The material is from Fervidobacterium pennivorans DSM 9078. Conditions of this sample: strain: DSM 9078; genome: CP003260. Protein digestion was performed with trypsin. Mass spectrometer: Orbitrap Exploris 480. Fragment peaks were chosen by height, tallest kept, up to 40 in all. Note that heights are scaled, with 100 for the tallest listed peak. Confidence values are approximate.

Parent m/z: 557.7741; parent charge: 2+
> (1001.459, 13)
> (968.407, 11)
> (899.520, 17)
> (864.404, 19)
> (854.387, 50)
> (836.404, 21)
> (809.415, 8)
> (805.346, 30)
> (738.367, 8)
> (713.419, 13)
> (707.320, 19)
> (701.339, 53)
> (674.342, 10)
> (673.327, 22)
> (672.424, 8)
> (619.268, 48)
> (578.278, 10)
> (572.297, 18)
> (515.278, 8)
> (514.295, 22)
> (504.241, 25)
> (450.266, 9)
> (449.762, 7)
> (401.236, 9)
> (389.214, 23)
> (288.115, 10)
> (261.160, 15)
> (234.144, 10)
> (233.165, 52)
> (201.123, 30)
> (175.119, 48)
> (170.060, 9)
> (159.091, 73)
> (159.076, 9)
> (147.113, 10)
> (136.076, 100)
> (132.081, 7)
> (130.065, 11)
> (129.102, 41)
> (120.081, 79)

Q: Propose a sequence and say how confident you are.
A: LFFEQSESK (0.99)

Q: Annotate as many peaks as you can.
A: [(147.113, "y1"), (234.144, "y2"), (578.278, "y5"), (707.320, "y6"), (854.387, "y7"), (1001.459, "y8"), (261.160, "b2"), (129.102, "y1-H2O"), (233.165, "a2"), (120.081, "F immonium")]
Probable co-eluting peptide: RMINGEYWDDVDR (3+), giving y1 175.119, y3 389.214, b3 401.236, y4 504.241, b4 515.278, b5 572.297, y5 619.268, b6 701.339, y6 805.346, b7 864.404, y7 968.407